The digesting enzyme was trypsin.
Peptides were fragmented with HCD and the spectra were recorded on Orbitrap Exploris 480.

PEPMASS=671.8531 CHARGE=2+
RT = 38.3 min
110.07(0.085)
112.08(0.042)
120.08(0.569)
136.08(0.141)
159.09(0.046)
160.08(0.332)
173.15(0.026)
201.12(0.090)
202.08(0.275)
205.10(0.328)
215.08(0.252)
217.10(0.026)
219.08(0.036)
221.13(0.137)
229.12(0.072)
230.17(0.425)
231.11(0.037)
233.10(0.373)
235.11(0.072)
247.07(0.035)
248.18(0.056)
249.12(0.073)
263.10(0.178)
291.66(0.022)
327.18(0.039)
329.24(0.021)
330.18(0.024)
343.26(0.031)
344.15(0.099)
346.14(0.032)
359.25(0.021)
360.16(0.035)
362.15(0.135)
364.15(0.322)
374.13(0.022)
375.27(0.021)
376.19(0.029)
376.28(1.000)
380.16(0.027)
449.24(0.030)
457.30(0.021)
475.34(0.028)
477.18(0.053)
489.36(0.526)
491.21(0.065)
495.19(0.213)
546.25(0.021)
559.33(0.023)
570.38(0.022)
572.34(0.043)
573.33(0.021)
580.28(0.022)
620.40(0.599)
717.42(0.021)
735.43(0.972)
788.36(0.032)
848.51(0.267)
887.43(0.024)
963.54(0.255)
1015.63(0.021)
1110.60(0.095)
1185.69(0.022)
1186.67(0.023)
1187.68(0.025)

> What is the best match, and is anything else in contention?
MTFDIDMIK(+229.16)
P(correct): 0.99

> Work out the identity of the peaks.
376.28 → y1
735.43 → y4
620.40 → y3
120.08 → immonium F
489.36 → y2
230.17 → cleaved tag
233.10 → b2
205.10 → a2
364.15 → internal TFD
848.51 → y5
963.54 → y6
215.08 → b2-H2O
495.19 → b4
263.10 → internal FD
221.13 → internal TF-CO
362.15 → b3-H2O
344.15 → internal DID
1110.60 → y7
201.12 → internal DI-CO
249.12 → internal TF
229.12 → internal DI
235.11 → internal FD-CO
491.21 → internal FDID
477.18 → b4-H2O
231.11 → internal TF-H2O
219.08 → internal DM-CO
247.07 → internal DM
360.16 → internal IDM
346.14 → internal TFD-H2O
376.19 → internal FDI
380.16 → b3
717.42 → y4-H2O
359.25 → y1-NH3

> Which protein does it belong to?
Aconitate hydratase A (AOB46_09485, A0A0N0ZYA3, Chryseobacterium indologenes), residues 1 to 9 (other genes whose proteins hold it: 4).

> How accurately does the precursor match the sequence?
Error +3.1 ppm vs. calculated m/z 671.8510.